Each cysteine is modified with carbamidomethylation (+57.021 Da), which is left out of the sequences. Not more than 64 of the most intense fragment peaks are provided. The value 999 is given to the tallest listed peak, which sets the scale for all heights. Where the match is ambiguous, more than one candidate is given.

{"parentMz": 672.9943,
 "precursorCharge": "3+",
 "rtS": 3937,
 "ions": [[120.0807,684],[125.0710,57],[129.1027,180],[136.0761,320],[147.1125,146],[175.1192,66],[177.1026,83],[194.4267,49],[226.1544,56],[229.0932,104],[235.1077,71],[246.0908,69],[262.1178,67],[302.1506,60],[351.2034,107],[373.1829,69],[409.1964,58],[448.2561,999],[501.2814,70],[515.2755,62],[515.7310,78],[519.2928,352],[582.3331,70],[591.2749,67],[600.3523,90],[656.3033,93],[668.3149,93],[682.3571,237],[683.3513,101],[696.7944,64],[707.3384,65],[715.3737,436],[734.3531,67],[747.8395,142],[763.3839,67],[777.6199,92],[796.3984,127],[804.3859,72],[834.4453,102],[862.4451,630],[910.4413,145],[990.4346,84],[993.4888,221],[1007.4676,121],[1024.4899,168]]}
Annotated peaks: y1 +K at 147.1125, y3 +GF at 351.2034, y4 +P at 448.2561, y5 +A at 519.2928, y6 +Y at 682.3571, y7 +N at 796.3984, y8 +N at 910.4413, y9 +N at 1024.4899, b2 +KP at 226.1544, b4 +QF at 501.2814, b5 +V at 600.3523, b6 +D at 715.3737, b7 +F at 862.4451, b8 +M at 993.4888, b11^2 +NNN at 668.3149, y1-H2O at 129.1027, y9-NH3 at 1007.4676, b5-H2O at 582.3331, a7 at 834.4453, int(NN) at 229.0932, int(YA) at 235.1077, int(MN) at 246.0908, int(PGF) at 302.1506, int(PQFVDF) at 734.3531, immonium F at 120.0807, immonium Y at 136.0761
Interpretation: KPQFVDFMNNNYAPGFK (confidence 99%)
PTMs: none; Precursor error: +2.3 ppm; Explained intensity: 80%; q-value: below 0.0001; Order taken from the database: K1-P2, Q3-F4, G15-F16

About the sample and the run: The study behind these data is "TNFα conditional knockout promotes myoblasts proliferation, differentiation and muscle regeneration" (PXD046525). Organism: Mus musculus. The sample was digested using trypsin. Instrument: Orbitrap Exploris 480 (fragmentation by HCD).